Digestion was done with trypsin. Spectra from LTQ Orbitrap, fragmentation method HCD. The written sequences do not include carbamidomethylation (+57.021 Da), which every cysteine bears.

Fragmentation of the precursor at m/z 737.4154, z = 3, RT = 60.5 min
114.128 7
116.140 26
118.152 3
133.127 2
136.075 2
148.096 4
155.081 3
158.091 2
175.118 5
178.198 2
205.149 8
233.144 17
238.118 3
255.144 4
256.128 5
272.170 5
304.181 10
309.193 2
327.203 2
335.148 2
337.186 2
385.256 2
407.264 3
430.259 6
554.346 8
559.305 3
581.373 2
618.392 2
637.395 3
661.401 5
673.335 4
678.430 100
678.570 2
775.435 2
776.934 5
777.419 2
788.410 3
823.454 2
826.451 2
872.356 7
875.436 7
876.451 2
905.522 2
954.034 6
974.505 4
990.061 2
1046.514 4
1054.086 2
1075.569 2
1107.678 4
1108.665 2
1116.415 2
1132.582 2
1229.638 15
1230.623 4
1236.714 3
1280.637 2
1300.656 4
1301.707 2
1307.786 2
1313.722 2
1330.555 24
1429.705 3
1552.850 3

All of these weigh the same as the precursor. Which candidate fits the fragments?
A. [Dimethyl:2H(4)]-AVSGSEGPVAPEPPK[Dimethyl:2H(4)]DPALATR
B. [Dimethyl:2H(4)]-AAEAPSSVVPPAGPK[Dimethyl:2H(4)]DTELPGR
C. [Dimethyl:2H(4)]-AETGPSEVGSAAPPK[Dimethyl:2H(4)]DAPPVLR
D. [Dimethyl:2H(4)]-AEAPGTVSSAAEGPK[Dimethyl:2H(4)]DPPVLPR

Candidate D: [Dimethyl:2H(4)]-AEAPGTVSSAAEGPK[Dimethyl:2H(4)]DPPVLPR. Matches among the b and y ions: 2 for A, 6 for B, 4 for C and 17 for D.

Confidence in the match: 90%
Labelled peaks: 678.430 = y6, 233.144 = b2, 304.181 = b3, 554.346 = y10++, 205.149 = a2, 954.034 = y19++, 430.259 = int. GPK[Dimethyl:2H(4)]D, 272.170 = y2, 776.934 = y15++, 175.118 = y1, 256.128 = int. PGT, 661.401 = y6-NH3, 1107.678 = y10, 255.144 = y2-NH3, 974.505 = b11, 407.264 = int. PPVL, 238.118 = int. PGT-H2O, 155.081 = int. PG, 1236.714 = y11, 1552.850 = y15, 559.305 = b6, 385.256 = y3, 158.091 = y1-NH3, 1054.086 = y21++, 581.373 = y5, 1307.786 = y12, 775.435 = y7-H2O